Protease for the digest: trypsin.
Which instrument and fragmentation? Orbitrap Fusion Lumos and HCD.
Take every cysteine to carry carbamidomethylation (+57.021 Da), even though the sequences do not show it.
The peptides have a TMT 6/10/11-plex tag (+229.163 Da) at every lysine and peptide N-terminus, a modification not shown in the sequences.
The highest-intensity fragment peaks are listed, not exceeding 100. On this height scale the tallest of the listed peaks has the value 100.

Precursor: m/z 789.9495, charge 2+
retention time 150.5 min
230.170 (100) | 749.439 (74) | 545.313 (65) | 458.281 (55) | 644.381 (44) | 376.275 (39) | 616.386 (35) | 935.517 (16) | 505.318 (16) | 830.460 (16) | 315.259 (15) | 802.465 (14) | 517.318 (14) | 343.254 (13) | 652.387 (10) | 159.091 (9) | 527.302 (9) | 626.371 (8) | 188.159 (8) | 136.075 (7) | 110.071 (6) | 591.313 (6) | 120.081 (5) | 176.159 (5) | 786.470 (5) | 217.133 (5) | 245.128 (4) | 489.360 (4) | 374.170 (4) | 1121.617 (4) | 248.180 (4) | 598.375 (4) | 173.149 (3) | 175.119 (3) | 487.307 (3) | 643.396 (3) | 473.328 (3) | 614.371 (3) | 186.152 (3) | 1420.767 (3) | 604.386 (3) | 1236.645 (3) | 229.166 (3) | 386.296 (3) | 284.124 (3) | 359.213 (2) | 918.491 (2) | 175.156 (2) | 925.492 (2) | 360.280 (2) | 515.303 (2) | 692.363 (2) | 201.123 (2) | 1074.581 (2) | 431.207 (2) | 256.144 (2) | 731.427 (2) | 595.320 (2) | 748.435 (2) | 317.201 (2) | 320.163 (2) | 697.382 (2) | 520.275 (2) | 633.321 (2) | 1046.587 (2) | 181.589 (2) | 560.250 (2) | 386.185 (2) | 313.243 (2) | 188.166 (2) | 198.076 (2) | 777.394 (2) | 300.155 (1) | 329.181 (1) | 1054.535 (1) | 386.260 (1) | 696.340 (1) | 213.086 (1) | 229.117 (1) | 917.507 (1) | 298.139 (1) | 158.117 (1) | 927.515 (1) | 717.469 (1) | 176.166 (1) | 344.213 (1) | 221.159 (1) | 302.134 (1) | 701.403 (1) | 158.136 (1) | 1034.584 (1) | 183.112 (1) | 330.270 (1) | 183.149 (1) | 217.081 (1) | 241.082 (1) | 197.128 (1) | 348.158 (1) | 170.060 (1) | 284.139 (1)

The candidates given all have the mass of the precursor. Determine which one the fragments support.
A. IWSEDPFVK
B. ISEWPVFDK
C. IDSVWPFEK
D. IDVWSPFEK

Option C: IDSVWPFEK. Matched ions (b and y): 3 for A, 3 for B, 15 for C and 11 for D.

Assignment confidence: 0.99
Fragment ions: 120.081 = F immonium, 159.091 = W immonium, 217.133 = internal-PF-CO, 230.170 = intact tag, 245.128 = internal-PF, 256.144 = internal-WP-CO, 284.124 = internal-DSV-H2O, 284.139 = internal-WP, 302.134 = internal-DSV, 315.259 = a1, 343.254 = b1, 374.170 = internal-PFE, 376.275 = y1, 431.207 = internal-WPF, 458.281 = b2, 487.307 = y2-H2O, 505.318 = y2, 517.318 = a3, 527.302 = b3-H2O, 545.313 = b3, 560.250 = internal-WPFE, 616.386 = a4, 626.371 = b4-H2O, 644.381 = b4, 652.387 = y3, 731.427 = y4-H2O, 749.439 = y4, 802.465 = a5, 830.460 = b5, 917.507 = y5-H2O, 918.491 = y5-NH3, 927.515 = b6, 935.517 = y5, 1034.584 = y6, 1046.587 = a7, 1074.581 = b7, 1121.617 = y7, 1236.645 = y8